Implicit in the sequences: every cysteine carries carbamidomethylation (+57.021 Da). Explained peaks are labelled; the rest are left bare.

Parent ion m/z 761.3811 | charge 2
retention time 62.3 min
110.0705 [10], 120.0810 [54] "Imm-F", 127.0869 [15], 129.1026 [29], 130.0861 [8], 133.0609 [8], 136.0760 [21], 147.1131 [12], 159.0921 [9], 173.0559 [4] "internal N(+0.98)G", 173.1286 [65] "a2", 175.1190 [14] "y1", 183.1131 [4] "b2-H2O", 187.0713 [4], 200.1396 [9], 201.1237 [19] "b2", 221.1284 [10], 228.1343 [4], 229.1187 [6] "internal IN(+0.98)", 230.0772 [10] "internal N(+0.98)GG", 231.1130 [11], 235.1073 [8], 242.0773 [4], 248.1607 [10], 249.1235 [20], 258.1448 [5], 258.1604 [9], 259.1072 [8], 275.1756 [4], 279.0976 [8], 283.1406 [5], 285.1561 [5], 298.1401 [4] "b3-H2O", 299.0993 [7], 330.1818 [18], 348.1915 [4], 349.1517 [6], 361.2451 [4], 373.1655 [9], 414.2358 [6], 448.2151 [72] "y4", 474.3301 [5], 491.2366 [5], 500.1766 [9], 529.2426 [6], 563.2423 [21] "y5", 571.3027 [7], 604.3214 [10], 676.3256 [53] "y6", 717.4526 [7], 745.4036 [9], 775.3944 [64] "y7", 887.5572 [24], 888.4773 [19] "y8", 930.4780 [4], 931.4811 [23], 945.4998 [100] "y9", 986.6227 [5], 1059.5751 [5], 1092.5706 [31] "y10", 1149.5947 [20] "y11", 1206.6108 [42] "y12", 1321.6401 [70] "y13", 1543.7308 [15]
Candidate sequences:
* SIN(+0.98)GGFGLVLDGSER (confidence 0.99)
Calculated mass: 1520.7471 Da
Cleavages seen: 11 of 14
Observed mass: 1520.748 Da

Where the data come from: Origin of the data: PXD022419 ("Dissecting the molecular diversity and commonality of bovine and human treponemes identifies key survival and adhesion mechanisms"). Experimental condition: organism: Treponema phagedenis; material: cell pellet. The proteins had been digested by trypsin. Mass spectrometer: Q Exactive.